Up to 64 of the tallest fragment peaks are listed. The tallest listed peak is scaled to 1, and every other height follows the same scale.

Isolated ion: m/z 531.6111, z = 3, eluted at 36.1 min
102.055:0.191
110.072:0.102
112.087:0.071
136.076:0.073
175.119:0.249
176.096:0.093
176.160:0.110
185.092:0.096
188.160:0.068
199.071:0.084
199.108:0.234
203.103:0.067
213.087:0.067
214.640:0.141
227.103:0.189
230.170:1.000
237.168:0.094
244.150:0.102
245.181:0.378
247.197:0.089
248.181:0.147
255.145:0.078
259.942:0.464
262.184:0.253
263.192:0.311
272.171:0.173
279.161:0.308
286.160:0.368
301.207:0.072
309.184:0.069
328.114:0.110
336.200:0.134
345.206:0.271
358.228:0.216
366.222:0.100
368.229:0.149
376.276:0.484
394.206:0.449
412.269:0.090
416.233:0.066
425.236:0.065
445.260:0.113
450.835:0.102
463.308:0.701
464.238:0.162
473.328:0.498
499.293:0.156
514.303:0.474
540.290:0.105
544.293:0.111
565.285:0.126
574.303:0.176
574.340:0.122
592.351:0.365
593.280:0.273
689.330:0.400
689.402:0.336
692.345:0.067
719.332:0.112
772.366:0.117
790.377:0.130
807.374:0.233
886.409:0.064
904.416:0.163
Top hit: [TMT6plex]-QSEDTNPESK[TMT6plex]
Confidence: 0.99
PTMs: a TMT 6/10/11-plex tag on the N-terminus and a TMT 6/10/11-plex tag on K10
Molecular formula: C60[13C]8H111N15[15N]2O26
Share of listed intensity explained: 38%
Taxon: Mus musculus
Stretches of unproven order: none
What each peak is: tag ion at 230.170 | y2 at 463.308 | y1 at 376.276 | b4 at 689.330 | y3 at 592.351 | y4 at 689.402 | y4++ at 345.206 | b1 at 358.228 | imm E at 102.055 | b3 at 574.303 | b6 at 904.416 | y4-H2O++ at 336.200 | b5 at 790.377 | y3-H2O at 574.340 | b5-H2O at 772.366 | b2 at 445.260 | b6-H2O at 886.409

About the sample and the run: The biological material was derived from Mus musculus. Conditions of this sample: material: CD4+ T cell blasts; extract: streptavidin affinity purification; mixed: p110δ-AviTag vs control pull-down, unstimulated vs TCR-stimulated. The peptides result from digestion with trypsin. Fragment spectra were generated by HCD and measured on Q Exactive Plus.